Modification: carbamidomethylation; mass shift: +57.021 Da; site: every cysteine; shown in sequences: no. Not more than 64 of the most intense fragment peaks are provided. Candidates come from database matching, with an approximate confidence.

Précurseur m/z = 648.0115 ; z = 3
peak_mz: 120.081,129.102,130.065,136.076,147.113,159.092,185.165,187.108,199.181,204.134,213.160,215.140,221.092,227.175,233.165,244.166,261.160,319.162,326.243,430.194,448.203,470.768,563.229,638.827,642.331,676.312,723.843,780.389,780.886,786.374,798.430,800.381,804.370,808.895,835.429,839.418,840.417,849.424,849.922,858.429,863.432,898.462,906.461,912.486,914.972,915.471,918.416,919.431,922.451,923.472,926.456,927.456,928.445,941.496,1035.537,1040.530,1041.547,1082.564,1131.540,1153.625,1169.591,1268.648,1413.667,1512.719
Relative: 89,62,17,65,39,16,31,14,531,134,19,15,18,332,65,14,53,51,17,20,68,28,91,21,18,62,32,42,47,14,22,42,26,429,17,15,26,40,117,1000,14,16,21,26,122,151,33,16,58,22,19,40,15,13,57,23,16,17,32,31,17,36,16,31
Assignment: LLVGLRWWNQIDEDGK
Confidence: confident
Mods: none | Calculated monoisotopic mass: 1941.0108 Da | Precursor mass error: +0.9 ppm | Intensity explained: 79% | Neutral mass: 1941.013 Da | Order not shown by the fragments: R6-W8
Interpreted peaks: 129.102 y1-H2O, 147.113 y1, 159.092 immonium W, 185.165 LV-CO internal, 187.108 y2-NH3, 199.181 a2, 204.134 y2, 213.160 LV internal, 227.175 b2, 319.162 y3, 326.243 b3, 430.194 y4-H2O, 448.203 y4, 563.229 y5, 642.331 prec-NH3+++, 676.312 y6, 723.843 y11++, 780.389 y12++, 780.886 y12++ isotope, 800.381 y13-NH3++, 804.370 y7, 808.895 y13++, 849.424 y14-H2O++, 849.922 y14-NH3++, 858.429 y14++, 898.462 b15++, 906.461 y15-NH3++, 914.972 y15++, 915.471 y15++ isotope, 918.416 y8

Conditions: Sample details: run type: standard. Fragmentation by HCD. No biological sample was used; the peptides were synthesised.